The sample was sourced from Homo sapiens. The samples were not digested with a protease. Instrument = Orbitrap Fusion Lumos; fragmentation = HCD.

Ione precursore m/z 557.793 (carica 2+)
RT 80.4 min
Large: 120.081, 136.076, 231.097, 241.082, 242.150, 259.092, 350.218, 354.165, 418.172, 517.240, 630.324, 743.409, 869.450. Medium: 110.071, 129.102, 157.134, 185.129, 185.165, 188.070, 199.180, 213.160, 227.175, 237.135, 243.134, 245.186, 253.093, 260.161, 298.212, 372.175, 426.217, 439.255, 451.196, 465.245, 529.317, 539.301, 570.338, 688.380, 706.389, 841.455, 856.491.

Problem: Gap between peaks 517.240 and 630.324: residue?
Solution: A residue mass of 113.084, that of leucine or isoleucine (L/I), matches the observed gap of 113.084.

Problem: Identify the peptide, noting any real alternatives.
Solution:
1. EELILVHDF - 0.99

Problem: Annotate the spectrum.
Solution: 110.071 H immonium | 120.081 F immonium | 185.165 internal-LV-28 | 199.180 internal-LI-28 | 213.160 internal-LV | 227.175 internal-LI | 231.097 a2 | 237.135 internal-VH | 241.082 b2-18 | 243.134 internal-EL | 253.093 internal-HD | 259.092 b2 | 350.218 internal-LVH | 354.165 b3-18 | 372.175 b3 | 418.172 y3 | 465.245 internal-LVHD | 517.240 y4 | 630.324 y5 | 743.409 y6 | 856.491 y7